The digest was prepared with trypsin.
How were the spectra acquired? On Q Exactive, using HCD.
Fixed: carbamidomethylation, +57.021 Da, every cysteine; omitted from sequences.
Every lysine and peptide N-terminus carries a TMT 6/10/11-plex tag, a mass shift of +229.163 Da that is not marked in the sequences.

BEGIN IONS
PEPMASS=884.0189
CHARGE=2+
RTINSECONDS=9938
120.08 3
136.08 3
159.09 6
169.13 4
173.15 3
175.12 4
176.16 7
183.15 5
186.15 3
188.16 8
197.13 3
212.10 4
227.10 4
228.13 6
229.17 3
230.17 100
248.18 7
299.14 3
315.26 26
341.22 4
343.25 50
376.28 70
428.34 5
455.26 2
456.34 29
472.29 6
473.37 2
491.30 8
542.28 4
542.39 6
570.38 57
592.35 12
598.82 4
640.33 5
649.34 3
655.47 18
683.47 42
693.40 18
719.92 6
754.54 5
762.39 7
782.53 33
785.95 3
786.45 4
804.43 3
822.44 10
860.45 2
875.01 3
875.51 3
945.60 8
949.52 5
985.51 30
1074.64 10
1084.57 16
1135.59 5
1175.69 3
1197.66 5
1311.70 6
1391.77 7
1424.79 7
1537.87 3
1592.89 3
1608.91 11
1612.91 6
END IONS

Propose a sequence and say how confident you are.
LLNLVYETTDK (very high)

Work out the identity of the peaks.
230.17,whole tag
376.28,y1
570.38,b3
343.25,b1
683.47,b4
782.53,b5
985.51,y6
456.34,b2
315.26,a1
655.47,a4
693.40,y4
1084.57,y7
592.35,y3
822.44,y5
1074.64,b7
491.30,y2
945.60,b6
1424.79,y10
1391.77,b10
542.39,a3
1311.70,y9
228.13,LN internal
1197.66,y8
428.34,a2
754.54,a5
341.22,LNL internal
1175.69,b8
875.51,precursor-NH3^2+
136.08,Imm-Y
804.43,y5-H2O
875.01,precursor-H2O^2+

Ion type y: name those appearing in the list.
y1, y2, y3, y4, y5, y6, y7, y8, y9 and y10.

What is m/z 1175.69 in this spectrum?
The ion at m/z 1175.69 is b8, corresponding to the first 8 residues (LLNLVYET), charge 1+.